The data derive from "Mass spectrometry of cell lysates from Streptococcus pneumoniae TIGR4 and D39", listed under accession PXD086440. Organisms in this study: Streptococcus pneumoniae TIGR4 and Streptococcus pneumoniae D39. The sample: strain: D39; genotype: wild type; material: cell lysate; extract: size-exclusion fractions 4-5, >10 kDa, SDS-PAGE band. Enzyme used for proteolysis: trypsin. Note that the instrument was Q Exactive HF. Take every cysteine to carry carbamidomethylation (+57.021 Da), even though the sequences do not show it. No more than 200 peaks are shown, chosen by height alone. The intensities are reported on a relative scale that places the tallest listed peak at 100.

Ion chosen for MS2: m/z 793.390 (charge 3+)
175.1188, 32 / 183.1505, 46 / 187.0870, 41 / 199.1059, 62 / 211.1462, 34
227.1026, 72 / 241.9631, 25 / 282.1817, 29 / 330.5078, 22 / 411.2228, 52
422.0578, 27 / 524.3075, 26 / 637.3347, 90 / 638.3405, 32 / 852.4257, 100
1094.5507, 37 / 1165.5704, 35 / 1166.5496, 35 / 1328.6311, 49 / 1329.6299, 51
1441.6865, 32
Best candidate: GGWPEPIAEIYANQGGTPHLDR, probability 90%
Modified residues: none
Monoisotopic mass: 2377.1451 Da
Matched intensity: 57%
Bond coverage: 6 of 21
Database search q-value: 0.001
Organism: Streptococcus pneumoniae
Order not fixed by the main ion series: G1-I10, N13-Q14, G15-T17, P18-D21
Annotated peaks: y1 (175.12); internal PIA (282.18); internal EPIA (411.22); internal PIAEI (524.31); y5 (637.33); y5 iso1 (638.34); y8 (852.43); y10 (1094.55); y11 (1165.57); y12 (1328.63); y12 iso1 (1329.63)